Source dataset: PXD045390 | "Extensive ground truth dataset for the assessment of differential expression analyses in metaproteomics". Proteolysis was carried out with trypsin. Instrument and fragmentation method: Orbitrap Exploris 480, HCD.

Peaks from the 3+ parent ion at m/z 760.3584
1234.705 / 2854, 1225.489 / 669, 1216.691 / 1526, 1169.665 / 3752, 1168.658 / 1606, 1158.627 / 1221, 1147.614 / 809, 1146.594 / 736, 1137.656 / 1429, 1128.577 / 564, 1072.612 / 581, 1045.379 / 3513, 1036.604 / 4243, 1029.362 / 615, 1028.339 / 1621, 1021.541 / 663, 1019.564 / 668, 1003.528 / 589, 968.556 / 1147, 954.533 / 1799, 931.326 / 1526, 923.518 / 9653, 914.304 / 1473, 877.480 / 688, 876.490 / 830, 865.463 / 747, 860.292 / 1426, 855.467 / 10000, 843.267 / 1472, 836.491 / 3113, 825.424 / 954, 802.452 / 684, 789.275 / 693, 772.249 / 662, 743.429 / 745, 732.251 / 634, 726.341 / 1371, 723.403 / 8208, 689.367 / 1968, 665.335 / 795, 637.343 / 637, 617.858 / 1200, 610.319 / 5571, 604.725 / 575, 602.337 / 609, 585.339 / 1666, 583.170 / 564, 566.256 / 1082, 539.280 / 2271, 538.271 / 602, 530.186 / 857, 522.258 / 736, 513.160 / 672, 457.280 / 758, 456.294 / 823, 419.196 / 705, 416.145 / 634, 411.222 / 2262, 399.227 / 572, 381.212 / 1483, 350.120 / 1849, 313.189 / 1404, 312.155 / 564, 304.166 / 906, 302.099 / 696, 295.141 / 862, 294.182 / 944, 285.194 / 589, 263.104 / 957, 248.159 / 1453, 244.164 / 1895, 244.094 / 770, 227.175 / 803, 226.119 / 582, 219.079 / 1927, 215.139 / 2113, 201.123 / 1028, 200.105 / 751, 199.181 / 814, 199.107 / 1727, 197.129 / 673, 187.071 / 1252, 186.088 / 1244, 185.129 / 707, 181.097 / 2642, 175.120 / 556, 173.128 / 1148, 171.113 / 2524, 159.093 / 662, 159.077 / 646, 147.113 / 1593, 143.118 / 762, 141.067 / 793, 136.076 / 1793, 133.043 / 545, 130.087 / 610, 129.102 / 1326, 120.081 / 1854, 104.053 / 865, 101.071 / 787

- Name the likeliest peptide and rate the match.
  ADDNNSN[Deamidated]GAANPTLSILAQYTK, 0.85 / none of these, 0.15

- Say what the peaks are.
  Imm-Q	101.071
y1-H2O	129.102
y1-NH3	130.087
Imm-Y	136.076
y1	147.113
a2	159.077
int. PT-CO	171.113
int. LS-CO	173.128
int. PT-H2O	181.097
int. LA	185.129
int. AN	186.088
b2	187.071
int. TL-H2O	197.129
int. PT	199.107
int. IL-CO	199.181
int. AQ	200.105
int. LS	201.123
int. TL	215.139
int. IL	227.175
int. N[Deamidated]GA	244.094
y2	248.159
b3	302.099
int. LAQ	313.189
int. PTLS	399.227
y3	411.222
b4	416.145
b5-NH3	513.160
y4-NH3	522.258
b5	530.186
y4	539.280
y5	610.319
y11²⁺	617.858
y6	723.403
b7	732.251
b8-NH3	772.249
b8	789.275
y7	836.491
b9-NH3	843.267
b9	860.292
b10-NH3	914.304
y8	923.518
b10	931.326
y9-NH3	1019.564
b11-NH3	1028.339
y9	1036.604
b11	1045.379
y10	1137.656
y11-H2O	1216.691
b13-H2O	1225.489
y11	1234.705

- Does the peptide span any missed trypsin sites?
  No missed cleavages.

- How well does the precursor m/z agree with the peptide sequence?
  The calculated m/z is 760.3644, so the error is -7.9 ppm.

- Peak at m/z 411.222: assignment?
  For m/z 411.222, the assignment is y3: the last 3 residues (YTK), charge 1+.

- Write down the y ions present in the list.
  y1, y2, y3, y4, y5, y6, y7, y8, y9, y10 and y11.